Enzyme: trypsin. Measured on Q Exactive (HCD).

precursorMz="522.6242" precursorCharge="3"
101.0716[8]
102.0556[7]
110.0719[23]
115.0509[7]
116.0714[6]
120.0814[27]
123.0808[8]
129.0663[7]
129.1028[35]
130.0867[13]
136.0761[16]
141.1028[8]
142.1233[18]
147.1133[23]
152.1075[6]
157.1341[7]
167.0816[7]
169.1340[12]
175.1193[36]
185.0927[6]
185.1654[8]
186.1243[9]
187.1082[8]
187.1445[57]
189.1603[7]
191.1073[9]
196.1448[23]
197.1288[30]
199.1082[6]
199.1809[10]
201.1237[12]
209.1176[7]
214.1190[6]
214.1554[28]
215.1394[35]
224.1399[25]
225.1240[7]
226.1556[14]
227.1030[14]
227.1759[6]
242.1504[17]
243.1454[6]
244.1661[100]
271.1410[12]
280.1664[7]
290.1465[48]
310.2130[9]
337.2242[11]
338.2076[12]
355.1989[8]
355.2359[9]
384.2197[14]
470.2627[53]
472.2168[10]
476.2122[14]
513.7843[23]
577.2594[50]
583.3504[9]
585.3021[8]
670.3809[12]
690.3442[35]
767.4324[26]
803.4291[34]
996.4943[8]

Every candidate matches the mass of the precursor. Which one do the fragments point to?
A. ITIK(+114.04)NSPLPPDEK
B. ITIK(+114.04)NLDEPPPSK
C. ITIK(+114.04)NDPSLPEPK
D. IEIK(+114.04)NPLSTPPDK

Which one? C, ITIK(+114.04)NDPSLPEPK. The number of matched b and y ions is 3 for A, 3 for B, 10 for C and 1 for D.

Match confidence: high
Annotation: y2 (244.1661), a2 (187.1445), y4 (470.2627), y1-H2O (129.1028), b2 (215.1394), b2-H2O (197.1288), y7 (767.4324), y1 (147.1133), y7^2 (384.2197), y2-H2O (226.1556), y1-NH3 (130.0867), y6 (670.3809), internal K(+114.04)ND (472.2168), y5 (583.3504), b3-H2O (310.2130), internal IK(+114.04)ND (585.3021), y9 (996.4943), y3^2 (187.1082), y3-H2O (355.1989), immonium E (102.0556)
Likely co-fragmented peptide: QLLLTADDR/2 at m/z 522.79, with y1 (175.1193), b2 (242.1504), y2 (290.1465), b3 (355.2359), y4 (476.2122), y5 (577.2594), y6 (690.3442), y7 (803.4291)